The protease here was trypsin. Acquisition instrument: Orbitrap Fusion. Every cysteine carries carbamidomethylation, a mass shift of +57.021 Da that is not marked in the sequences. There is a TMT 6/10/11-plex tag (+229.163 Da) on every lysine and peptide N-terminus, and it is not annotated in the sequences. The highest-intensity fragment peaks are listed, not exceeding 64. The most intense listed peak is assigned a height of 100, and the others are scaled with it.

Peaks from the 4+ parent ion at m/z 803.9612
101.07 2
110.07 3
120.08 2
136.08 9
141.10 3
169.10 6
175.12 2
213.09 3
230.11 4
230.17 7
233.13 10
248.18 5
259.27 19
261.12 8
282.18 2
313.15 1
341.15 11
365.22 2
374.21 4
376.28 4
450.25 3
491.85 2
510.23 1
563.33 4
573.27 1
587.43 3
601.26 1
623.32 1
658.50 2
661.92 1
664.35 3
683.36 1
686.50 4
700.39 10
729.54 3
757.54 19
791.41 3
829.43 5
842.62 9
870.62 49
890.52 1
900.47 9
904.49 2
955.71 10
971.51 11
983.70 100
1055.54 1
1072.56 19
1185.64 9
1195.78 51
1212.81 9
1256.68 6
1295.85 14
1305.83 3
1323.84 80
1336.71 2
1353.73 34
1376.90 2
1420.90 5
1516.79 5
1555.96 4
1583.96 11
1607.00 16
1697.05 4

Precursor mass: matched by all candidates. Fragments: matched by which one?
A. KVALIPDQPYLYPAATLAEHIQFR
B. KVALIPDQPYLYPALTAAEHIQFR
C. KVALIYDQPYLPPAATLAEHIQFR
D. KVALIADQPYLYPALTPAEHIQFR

B, i.e. KVALIPDQPYLYPALTAAEHIQFR. Matched b and y ions by option: 20 for A, 22 for B, 14 for C and 11 for D.

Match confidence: almost certain
Matched peaks: Imm-Q at 101.07; Imm-H at 110.07; Imm-F at 120.08; Imm-Y at 136.08; internal PA-28 at 141.10; internal PA at 169.10; y1 at 175.12; internal PD at 213.09; tag ion at 230.17; internal PY-28 at 233.13; internal PY at 261.12; internal PAL at 282.18; internal PDQ at 341.15; internal PYL at 374.21; y3 at 450.25; y4 at 563.33; b1 at 587.43; internal PDQPY at 601.26; a2 at 658.50; y5-17 at 683.36; b2 at 686.50; y5 at 700.39; a3 at 729.54; b3 at 757.54; y6 at 829.43; a4 at 842.62; b4 at 870.62; y7 at 900.47; a5 at 955.71; y8 at 971.51; b5 at 983.70; y9-17 at 1055.54; y9 at 1072.56; y10 at 1185.64; b7 at 1195.78; y11 at 1256.68; a8 at 1295.85; b8-18 at 1305.83; b8 at 1323.84; y12-17 at 1336.71; y12 at 1353.73; b9 at 1420.90; y13 at 1516.79; a10 at 1555.96; b10 at 1583.96; b11 at 1697.05